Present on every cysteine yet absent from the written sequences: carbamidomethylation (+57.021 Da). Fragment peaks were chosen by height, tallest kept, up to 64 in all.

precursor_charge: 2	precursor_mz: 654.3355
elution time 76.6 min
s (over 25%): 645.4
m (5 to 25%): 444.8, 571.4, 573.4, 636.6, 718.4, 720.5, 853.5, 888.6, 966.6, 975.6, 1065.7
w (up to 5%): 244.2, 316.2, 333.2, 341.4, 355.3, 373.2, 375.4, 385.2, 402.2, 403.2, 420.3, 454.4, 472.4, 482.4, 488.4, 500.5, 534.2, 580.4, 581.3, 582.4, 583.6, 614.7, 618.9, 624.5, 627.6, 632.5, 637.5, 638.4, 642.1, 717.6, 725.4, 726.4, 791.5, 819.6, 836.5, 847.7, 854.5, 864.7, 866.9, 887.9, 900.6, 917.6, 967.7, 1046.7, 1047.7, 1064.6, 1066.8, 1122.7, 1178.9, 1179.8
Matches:
- QGFSPAFTVEPK	almost certain
Formula: C61H90N14O18
Calculated mass: 1306.6558 Da
Precursor mass error: +0.5 ppm
Share of listed intensity explained: 65%
Backbone bonds with an ion: 7 of 11
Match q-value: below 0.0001
Protein match: Uncharacterized protein SAV1352 (SAV1352, Q99UC6)
Position in protein: 40-51
Stretches of unproven order: Q1-G2, T8-E10, P11-K12
Annotation: 244.2 -> y2, 573.4 -> y5, 720.5 -> y6, 791.5 -> y7, 888.6 -> y8, 444.8 -> y8++, 975.6 -> y9, 1122.7 -> y10, 333.2 -> b3, 1064.6 -> b10, 403.2 -> b4-NH3, 571.4 -> b6-NH3, 718.4 -> b7-NH3, 1046.7 -> b10-H2O, 645.4 -> precursor-H2O++

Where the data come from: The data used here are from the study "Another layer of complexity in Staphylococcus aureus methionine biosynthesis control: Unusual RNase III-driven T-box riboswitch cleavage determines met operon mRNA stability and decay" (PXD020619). Sample organism: Staphylococcus aureus subsp. aureus str. Newman. enzyme=trypsin. MS/MS fragmentation: CID. MS2 resolution: low (0.5 m/z tolerance).